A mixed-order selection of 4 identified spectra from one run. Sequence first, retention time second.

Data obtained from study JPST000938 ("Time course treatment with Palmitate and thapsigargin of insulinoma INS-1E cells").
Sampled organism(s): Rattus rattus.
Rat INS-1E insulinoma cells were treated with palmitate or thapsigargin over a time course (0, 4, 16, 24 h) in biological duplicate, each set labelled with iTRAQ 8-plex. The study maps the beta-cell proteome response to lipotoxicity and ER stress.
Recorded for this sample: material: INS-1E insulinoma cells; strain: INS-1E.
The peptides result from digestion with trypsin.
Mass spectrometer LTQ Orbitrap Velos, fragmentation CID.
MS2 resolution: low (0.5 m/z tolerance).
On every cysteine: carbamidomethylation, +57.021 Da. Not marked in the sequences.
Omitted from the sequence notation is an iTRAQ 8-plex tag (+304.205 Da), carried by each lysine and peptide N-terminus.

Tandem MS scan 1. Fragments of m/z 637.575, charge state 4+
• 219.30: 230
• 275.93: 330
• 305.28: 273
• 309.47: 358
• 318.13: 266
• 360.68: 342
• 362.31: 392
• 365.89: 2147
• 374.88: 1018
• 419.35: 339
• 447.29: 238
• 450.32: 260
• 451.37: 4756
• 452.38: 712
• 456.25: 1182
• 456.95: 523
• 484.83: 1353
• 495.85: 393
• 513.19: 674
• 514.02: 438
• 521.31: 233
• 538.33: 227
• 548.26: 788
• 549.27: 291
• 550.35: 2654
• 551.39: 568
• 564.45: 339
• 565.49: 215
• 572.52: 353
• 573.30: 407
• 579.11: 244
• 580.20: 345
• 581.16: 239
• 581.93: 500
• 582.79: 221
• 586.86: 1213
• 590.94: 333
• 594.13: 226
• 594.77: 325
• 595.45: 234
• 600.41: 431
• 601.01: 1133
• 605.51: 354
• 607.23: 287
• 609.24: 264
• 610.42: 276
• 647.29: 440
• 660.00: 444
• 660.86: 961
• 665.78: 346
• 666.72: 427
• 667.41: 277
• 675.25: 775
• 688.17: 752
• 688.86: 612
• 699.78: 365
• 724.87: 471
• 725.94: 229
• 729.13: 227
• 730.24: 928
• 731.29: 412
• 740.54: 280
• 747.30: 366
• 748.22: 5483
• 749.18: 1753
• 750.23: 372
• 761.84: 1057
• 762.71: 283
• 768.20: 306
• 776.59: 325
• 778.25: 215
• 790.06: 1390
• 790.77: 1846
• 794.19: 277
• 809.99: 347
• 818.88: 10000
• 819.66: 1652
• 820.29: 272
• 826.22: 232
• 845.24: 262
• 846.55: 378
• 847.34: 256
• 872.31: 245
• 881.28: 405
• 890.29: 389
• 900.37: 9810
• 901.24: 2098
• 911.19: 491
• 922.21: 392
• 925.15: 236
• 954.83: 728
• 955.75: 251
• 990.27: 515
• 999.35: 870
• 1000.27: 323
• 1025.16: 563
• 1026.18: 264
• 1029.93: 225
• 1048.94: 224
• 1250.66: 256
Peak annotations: 451.37: y1, 550.35: y2, 761.84: y10++, 790.77: y11++, 818.88: y12++, 900.37: y13++, 362.31: b1, 548.26: b3, 748.22: b5, 374.88: b5++, 456.25: b6++, 484.83: b7++, 586.86: b9++, 999.35: b16++, 730.24: b5-H2O, 452.38: y1 isotope, 549.27: b3 isotope, 551.39: y2 isotope, 731.29: b5-H2O isotope, 749.18: b5 isotope
Assignment: GGESIYGGFFEDESFAVK (very strong)
Retention time: 57.8 min

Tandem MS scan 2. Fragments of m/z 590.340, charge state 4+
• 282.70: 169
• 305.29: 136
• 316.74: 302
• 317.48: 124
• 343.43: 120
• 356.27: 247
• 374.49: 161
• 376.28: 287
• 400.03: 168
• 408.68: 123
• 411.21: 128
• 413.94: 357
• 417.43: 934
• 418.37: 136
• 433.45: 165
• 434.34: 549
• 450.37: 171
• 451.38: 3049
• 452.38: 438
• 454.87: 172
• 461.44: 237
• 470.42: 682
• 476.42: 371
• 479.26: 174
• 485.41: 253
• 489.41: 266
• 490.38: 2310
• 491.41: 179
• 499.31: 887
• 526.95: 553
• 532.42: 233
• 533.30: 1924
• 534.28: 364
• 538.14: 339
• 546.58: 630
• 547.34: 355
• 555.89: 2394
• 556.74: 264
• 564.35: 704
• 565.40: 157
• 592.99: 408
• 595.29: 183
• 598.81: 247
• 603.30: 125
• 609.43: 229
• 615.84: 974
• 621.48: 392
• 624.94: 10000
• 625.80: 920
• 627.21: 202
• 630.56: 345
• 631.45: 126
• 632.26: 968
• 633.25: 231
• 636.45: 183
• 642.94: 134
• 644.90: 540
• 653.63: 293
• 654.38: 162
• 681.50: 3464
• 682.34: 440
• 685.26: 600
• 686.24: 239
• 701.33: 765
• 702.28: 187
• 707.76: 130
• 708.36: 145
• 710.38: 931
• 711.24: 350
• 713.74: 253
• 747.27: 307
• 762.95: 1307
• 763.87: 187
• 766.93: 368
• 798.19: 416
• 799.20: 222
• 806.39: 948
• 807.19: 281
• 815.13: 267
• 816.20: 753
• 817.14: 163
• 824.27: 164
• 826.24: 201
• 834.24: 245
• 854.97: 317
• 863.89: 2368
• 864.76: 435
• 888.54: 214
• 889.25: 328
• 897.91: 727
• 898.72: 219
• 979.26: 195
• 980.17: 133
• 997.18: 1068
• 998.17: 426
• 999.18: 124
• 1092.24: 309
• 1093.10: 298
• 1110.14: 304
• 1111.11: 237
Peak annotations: 451.38: y1, 564.35: y2, 624.94: y8++, 681.50: y9++, 762.95: y10++, 863.89: y12++, 533.30: b2, 632.26: b3, 747.27: b4, 499.31: b6++, 555.89: b7++, 710.38: b10++, 615.84: y8-H2O++, 806.39: y11++ or a5, 452.38: y1 isotope, 534.28: b2 isotope, 565.40: y2 isotope, 633.25: b3 isotope
Assignment: EVVDSYLPVILDM[Oxidation]IK (very strong)
Retention time: 64.6 min

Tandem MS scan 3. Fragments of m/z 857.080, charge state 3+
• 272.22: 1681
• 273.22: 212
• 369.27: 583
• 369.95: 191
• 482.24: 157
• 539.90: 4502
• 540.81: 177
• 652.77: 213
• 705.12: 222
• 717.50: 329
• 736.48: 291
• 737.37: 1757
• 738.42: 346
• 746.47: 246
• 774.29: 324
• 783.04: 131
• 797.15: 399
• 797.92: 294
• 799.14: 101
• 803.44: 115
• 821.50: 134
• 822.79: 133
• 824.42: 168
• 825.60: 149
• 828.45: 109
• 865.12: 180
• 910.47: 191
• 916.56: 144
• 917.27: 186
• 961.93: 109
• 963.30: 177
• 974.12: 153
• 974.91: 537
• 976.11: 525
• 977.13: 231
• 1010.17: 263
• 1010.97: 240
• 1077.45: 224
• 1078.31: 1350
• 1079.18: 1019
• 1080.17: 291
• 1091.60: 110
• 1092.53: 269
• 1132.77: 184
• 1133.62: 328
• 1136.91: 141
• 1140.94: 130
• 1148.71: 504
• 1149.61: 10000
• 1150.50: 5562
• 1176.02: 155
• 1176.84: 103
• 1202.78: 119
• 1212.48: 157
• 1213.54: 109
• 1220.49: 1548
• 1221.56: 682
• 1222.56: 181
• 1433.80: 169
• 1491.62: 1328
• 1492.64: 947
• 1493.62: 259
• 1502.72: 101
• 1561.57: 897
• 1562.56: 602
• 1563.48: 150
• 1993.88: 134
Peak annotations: 272.22: y2, 1491.62: y12, 746.47: y12++, 737.37: b1, 1078.31: b4, 539.90: b4++, 652.77: b6++, 717.50: b7++, 797.15: b8++, 974.91: b11++, 1149.61: b14++, 738.42: b1 isotope, 1079.18: b4 isotope, 1492.64: y12 isotope
Assignment: KPEDPEECPEEAYDPR (very strong)
Retention time: 35.8 min

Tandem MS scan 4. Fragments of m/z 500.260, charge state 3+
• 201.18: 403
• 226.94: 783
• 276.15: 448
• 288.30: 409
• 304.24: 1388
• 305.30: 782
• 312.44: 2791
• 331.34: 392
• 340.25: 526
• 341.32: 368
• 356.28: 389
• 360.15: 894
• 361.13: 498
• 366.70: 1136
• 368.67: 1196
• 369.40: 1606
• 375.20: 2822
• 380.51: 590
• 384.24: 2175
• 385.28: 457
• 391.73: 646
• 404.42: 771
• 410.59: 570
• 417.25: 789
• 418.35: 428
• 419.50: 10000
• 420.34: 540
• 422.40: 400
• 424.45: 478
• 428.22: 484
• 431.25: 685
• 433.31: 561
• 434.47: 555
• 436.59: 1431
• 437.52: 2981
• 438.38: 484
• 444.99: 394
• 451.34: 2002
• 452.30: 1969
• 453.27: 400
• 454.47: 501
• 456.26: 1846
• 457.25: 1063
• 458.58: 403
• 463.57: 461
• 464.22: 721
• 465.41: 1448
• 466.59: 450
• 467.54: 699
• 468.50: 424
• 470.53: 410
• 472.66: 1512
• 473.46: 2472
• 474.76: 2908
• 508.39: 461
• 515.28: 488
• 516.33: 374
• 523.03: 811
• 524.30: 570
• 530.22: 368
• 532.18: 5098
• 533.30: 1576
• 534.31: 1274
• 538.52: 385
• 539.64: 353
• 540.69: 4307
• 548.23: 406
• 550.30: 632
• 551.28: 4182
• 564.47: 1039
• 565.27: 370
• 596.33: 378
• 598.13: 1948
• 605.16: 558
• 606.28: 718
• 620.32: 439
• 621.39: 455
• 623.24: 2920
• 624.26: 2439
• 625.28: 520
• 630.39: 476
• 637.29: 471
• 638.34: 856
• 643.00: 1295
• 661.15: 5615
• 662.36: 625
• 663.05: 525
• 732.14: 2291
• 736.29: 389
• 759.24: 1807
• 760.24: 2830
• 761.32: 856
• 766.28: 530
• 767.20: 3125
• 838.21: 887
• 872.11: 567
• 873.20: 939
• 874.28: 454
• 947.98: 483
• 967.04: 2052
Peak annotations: 304.24: y2, 532.18: y4, 661.15: y5, 732.14: y6, 366.70: y6++, 474.76: y8++, 551.28: b2, 638.34: b3, 767.20: b4, 838.21: b5, 419.50: b5++, 540.69: b7++, 598.13: b8++, 533.30: y4 isotope
Assignment: FVSEAELDER (very strong)
Retention time: 45.8 min